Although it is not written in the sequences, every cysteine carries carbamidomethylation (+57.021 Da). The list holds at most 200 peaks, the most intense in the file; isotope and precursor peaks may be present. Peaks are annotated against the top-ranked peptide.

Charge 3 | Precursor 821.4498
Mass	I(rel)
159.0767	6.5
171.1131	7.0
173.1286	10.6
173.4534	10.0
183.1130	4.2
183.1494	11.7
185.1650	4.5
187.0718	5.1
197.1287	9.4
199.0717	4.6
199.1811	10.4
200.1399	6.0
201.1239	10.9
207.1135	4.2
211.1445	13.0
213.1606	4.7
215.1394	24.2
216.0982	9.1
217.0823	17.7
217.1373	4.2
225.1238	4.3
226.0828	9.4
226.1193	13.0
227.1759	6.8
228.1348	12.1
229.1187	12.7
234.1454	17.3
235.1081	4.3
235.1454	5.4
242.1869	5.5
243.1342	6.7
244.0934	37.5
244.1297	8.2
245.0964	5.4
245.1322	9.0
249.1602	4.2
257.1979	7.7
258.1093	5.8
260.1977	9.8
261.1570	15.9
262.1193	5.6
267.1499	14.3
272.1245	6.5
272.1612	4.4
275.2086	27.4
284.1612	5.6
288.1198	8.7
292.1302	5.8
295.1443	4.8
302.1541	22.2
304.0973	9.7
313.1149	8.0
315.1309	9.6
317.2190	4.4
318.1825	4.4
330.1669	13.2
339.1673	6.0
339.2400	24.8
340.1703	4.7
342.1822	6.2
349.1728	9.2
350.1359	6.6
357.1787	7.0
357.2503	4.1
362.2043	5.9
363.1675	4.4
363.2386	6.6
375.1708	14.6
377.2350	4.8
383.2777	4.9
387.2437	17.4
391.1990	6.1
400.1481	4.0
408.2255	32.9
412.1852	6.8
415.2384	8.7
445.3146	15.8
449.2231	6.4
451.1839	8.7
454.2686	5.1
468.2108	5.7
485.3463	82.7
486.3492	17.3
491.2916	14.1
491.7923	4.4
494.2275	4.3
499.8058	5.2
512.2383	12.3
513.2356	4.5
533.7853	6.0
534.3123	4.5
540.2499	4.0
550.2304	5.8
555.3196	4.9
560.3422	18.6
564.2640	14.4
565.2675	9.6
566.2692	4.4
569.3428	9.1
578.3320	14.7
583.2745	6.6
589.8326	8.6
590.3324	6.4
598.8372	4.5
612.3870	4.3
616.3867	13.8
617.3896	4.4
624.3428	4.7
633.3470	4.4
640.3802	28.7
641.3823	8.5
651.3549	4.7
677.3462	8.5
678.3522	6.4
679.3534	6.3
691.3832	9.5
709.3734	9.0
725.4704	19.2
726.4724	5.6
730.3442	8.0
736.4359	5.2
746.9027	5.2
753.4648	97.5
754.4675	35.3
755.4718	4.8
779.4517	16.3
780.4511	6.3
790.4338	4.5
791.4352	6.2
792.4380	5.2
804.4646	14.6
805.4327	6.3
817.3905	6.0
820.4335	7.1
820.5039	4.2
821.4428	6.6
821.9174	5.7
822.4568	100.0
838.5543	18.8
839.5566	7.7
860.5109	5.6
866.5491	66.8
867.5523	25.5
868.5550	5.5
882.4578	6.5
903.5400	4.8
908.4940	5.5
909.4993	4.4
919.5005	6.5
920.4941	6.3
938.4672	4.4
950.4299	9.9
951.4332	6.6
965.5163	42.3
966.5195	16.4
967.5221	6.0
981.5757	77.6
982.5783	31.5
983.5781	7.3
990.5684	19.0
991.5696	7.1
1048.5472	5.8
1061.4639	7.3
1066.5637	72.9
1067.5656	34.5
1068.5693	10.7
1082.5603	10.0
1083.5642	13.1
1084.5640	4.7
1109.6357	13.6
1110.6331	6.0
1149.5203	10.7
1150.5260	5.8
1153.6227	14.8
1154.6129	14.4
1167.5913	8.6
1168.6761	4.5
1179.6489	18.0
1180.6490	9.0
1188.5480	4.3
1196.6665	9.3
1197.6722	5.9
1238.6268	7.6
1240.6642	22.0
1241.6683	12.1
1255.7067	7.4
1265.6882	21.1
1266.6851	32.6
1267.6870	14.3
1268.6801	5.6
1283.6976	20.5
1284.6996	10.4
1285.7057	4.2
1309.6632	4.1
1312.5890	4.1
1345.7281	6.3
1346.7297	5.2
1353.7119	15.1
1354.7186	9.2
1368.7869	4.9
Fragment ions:
* 275.2086 = y2
* 485.3463 = y4
* 616.3867 = y5
* 779.4517 = y6
* 908.4940 = y7
* 965.5163 = y8
* 1066.5637 = y9
* 533.7853 = y9(2+)
* 1179.6489 = y10
* 1266.6851 = y11
* 1353.7119 = y12
* 227.1759 = b2
* 383.2777 = b3
* 569.3428 = b5
* 640.3802 = b6
* 753.4648 = b7
* 377.2350 = b7(2+)
* 866.5491 = b8
* 981.5757 = b9
* 491.2916 = b9(2+)
* 1109.6357 = b10
* 555.3196 = b10(2+)
* 1196.6665 = b11
* 598.8372 = b11(2+)
* 1283.6976 = b12
* 257.1979 = y2-H2O
* 1048.5472 = y9-H2O
* 736.4359 = b7-NH3
* 589.8326 = b11-H2O(2+)
* 1265.6882 = b12-H2O
* 633.3470 = b12-H2O(2+)
* 199.1811 = a2
* 612.3870 = a6
* 725.4704 = a7
* 838.5543 = a8
* 1168.6761 = a11
* 1255.7067 = a12
* 159.0767 = internal TG
* 173.1286 = internal SI-CO
* 183.1130 = internal SI-H2O
* 183.1494 = internal PI-CO
* 187.0718 = internal GE
* 197.1287 = internal IT-H2O
* 201.1239 = internal SI
* 211.1445 = internal PI
* 215.1394 = internal IT
* 216.0982 = internal QS
* 229.1187 = internal ID
* 242.1869 = internal IK
* 244.0934 = internal DQ
* 258.1093 = internal GEA
* 272.1612 = internal ITG
* 288.1198 = internal TGE
* 339.2400 = internal PIK
* 350.1359 = internal GEY
* 357.1787 = internal IDQ
* 451.1839 = internal TGEY
* 245.0964 = internal DQ iso1
* 486.3492 = y4 iso1
* 491.7923 = b9(2+) iso1
* 590.3324 = b11-H2O(2+) iso1
* 617.3896 = y5 iso1
* 641.3823 = b6 iso1
* 726.4724 = a7 iso1
* 754.4675 = b7 iso1
* 755.4718 = b7 iso2
* 780.4511 = y6 iso1
* 839.5566 = a8 iso1
* 867.5523 = b8 iso1
* 868.5550 = b8 iso2
* 909.4993 = y7 iso1
* 966.5195 = y8 iso1
* 967.5221 = y8 iso2
* 982.5783 = b9 iso1
* 983.5781 = b9 iso2
* 1067.5656 = y9 iso1
* 1068.5693 = y9 iso2
* 1110.6331 = b10 iso1
* 1180.6490 = y10 iso1
* 1197.6722 = b11 iso1
* 1267.6870 = y11 iso1
* 1268.6801 = y11 iso2
* 1284.6996 = b12 iso1
* 1285.7057 = b12 iso2
* 1354.7186 = y12 iso1
Likeliest peptide: IIRGEALIDQSSITGEYMPIKK [very high, 99%]
Modifications: none
Monoisotopic mass: 2461.3250 Da
Mass error: +1.0 ppm
Bond coverage: 17 of 21
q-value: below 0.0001
Order taken from the database: G4-E5, P19-I20
Probably co-isolated: GLYAAGEVTGGIHGANR/2 at m/z 821.92, with b2 171.1131, y9 882.4578, y12 1167.5913, y13 1238.6268, y14 1309.6632

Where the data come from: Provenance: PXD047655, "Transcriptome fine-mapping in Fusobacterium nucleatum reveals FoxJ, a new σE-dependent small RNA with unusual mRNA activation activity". Biological source: Fusobacterium nucleatum subsp. nucleatum ATCC 23726. Experimental condition: strain: ATCC 23726; material: cells; genome: NZ_CP028109.1. Peptides were generated by digestion with trypsin. MS2 spectra: HCD, acquired on Orbitrap Fusion.